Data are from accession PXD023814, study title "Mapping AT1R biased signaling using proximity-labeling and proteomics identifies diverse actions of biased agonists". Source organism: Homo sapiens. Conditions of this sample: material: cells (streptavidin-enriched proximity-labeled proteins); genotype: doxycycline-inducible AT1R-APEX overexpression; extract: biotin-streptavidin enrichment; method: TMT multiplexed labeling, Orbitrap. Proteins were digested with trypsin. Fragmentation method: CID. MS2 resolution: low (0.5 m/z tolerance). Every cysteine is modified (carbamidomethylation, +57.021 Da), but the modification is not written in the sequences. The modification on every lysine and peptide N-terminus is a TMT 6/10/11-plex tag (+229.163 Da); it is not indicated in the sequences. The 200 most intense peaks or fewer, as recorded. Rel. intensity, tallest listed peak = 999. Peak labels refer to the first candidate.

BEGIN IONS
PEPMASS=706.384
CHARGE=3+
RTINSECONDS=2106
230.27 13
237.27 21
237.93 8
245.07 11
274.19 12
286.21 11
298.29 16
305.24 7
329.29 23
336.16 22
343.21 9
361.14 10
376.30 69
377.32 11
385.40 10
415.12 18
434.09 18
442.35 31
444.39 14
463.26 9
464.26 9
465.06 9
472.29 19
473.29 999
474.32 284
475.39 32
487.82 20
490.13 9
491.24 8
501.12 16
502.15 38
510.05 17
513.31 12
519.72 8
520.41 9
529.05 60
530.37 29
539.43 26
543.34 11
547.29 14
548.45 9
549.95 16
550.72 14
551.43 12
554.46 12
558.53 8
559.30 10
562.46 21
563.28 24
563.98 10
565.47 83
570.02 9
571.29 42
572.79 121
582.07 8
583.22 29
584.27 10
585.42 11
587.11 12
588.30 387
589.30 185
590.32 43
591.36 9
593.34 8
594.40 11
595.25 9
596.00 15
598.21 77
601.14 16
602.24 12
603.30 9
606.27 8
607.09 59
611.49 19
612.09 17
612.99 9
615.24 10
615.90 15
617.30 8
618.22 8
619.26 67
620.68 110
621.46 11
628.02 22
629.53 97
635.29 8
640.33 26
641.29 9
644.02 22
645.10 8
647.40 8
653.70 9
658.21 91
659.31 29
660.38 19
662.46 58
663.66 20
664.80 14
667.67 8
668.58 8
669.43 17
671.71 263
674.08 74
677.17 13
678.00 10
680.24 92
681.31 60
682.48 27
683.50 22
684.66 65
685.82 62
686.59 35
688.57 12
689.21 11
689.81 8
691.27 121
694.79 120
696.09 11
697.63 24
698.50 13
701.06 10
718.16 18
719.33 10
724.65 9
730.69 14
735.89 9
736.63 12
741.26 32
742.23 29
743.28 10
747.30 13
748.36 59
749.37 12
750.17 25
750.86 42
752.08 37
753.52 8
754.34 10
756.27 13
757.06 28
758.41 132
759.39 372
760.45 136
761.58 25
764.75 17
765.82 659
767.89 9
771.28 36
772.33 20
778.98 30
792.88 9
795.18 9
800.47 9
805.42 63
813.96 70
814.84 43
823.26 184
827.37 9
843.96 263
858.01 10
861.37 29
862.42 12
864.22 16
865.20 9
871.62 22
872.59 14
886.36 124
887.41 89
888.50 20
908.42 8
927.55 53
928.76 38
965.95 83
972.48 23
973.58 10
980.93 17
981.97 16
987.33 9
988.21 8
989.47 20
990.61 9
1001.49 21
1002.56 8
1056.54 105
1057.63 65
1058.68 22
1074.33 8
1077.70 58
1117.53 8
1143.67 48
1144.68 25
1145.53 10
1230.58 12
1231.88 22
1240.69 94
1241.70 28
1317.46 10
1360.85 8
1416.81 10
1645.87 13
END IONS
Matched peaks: y1 +K 376.30, y2 +P 473.29, y3 +D 588.30, y5 +GL 758.41, y6 +E 887.41, y7++ +S 487.82, b1 +V 329.29, b2 +L 442.35, b4 +ES 658.21, b5 +T 759.39, b7 +PA 927.55, b8 +E 1056.54, b9 +S 1143.67, b9++ 572.79, b13++ 765.82, b14++ +D 823.26, b4-H2O 640.33, b9-H2O++ 563.28, b11++ or y11++ 680.24, y15-NH3++ or y15-H2O++ 886.36, y1 isotope 377.32, y2 isotope 474.32, y3 isotope 589.30, b4-H2O isotope 641.29, b4 isotope 659.31, b5 isotope 760.45, y6 isotope 888.50, b8 isotope 1057.63, b9 isotope 1144.68
Potential peptides:
1. VLESTPAESSEGLDPK - 0.99
Molecular formula: C86[13C]8H155N19[15N]2O33
Monoisotopic mass: 2116.1305 Da
Source protein: Rap guanine nucleotide exchange factor 6 (RAPGEF6, Q8TEU7)
Protein positions: 1454-1469
Order taken from the database: E3-S4, P6-A7, G12-L13